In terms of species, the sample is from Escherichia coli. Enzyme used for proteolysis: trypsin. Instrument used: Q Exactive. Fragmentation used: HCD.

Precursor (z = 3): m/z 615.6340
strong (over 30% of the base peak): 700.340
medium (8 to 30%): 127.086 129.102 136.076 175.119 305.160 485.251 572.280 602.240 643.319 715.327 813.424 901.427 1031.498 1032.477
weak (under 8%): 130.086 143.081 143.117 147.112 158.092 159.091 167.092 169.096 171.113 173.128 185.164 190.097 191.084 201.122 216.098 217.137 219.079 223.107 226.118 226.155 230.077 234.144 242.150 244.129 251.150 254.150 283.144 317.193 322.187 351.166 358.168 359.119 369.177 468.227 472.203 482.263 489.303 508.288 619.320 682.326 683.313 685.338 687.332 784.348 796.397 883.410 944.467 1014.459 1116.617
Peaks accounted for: 136.076 imm. Y; 143.117 LG-28 internal; 158.092 y1-17; 171.113 LG internal; 175.119 y1; 191.084 SM-28 internal; 216.098 GAS internal; 219.079 SM internal; 226.118 b2-18; 230.077 ND internal; 242.150 LGA internal; 244.129 b2; 305.160 y2-17; 322.187 y2; 358.168 b3; 359.119 NDE internal; 468.227 y3-17; 472.203 NDEI internal; 485.251 y3; 572.280 y4; 602.240 b5; 643.319 y5; 682.326 y6-18; 683.313 y6-17; 687.332 a6; 700.340 y6; 715.327 b6; 813.424 y7; 883.410 b8-18; 901.427 b8; 944.467 y8; 1014.459 b9-18; 1031.498 y9; 1032.477 b9
Possible peptides:
  DKNDEIVSMLGASYFR - near certain, 99%
Calculated monoisotopic mass: 1843.8774 Da; Mass error: +1.5 ppm; Matched intensity: 71%; Backbone bonds with an ion: 13 of 15; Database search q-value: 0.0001; Protein's organism: Escherichia coli; Stretches of unproven order: D1-K2, D4-E5